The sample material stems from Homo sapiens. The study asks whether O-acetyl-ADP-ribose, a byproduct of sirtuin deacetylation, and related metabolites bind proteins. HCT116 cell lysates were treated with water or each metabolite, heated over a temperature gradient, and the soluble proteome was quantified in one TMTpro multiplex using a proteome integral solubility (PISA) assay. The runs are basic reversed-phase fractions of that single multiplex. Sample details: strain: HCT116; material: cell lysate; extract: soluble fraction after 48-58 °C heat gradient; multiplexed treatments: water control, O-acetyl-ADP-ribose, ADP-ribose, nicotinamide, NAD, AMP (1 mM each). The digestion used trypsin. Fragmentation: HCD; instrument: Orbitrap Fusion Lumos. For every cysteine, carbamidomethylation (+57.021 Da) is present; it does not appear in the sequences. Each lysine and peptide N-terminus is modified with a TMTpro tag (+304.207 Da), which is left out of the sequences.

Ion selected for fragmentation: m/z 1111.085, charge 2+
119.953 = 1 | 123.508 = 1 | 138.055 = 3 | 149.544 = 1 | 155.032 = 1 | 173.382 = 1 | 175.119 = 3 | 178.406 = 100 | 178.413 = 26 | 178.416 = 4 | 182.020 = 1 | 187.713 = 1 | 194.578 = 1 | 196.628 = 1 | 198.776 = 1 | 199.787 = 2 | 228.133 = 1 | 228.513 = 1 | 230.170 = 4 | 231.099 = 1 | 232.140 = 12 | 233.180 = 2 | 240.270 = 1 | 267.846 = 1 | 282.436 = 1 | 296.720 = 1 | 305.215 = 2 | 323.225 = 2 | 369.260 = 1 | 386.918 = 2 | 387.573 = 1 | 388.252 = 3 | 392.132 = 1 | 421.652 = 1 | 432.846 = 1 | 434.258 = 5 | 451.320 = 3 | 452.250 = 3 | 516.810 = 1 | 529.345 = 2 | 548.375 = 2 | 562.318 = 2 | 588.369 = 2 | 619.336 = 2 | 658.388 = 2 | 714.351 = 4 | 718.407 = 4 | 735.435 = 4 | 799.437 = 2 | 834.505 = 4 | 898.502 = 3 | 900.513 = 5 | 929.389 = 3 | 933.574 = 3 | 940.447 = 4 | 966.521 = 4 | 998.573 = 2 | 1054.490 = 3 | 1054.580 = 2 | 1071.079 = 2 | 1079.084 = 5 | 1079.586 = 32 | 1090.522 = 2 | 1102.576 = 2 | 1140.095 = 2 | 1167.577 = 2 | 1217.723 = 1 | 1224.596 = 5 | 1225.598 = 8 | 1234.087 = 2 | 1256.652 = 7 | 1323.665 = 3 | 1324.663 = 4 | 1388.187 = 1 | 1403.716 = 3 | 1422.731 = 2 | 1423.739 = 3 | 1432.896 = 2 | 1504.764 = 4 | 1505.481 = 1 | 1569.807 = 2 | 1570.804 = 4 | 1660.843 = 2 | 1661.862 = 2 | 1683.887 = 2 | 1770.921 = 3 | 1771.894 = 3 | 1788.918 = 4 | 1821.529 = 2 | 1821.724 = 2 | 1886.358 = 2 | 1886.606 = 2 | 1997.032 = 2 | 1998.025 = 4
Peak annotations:
| m/z | ion |
|---|---|
| 175.12 | y1+ |
| 232.14 | y2+ |
| 305.22 | cleaved tag |
| 452.25 | b1+ |
| 588.37 | b3-CH4SO+ |
| 714.35 | y8+ |
| 735.44 | b4-CH4SO+ |
| 799.44 | b4+ |
| 834.51 | b5-CH4SO+ |
| 898.50 | b5+ |
| 933.57 | b6-CH4SO+ |
| 940.45 | y10+ |
| 1054.49 | y11+ |
| 1079.08 | prec-CH4SO++ |
| 1102.58 | prec-NH3++ |
| 1167.58 | y12+ |
| 1217.72 | b9-CH4SO+ |
| 1224.60 | y13+ |
| 1323.67 | y14+ |
| 1324.66 | y14+ M+1 |
| 1422.73 | y15+ |
| 1423.74 | y15+ M+1 |
| 1569.81 | y16+ |
Possible identities:
1) M[+15.9949]SIFVVGINPEGPAAADGR - 90%
Modified residues: oxidation on M1 | Chemical formula: C91[13C]7H158N24[15N]2O30S | Explained intensity: 20% | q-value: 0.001 | From protein: InaD-like protein (PATJ, Q8NI35) | Observed mass: 2220.155 Da | Order not fixed by the main ion series: S2-I3, P10-E11, G12-D17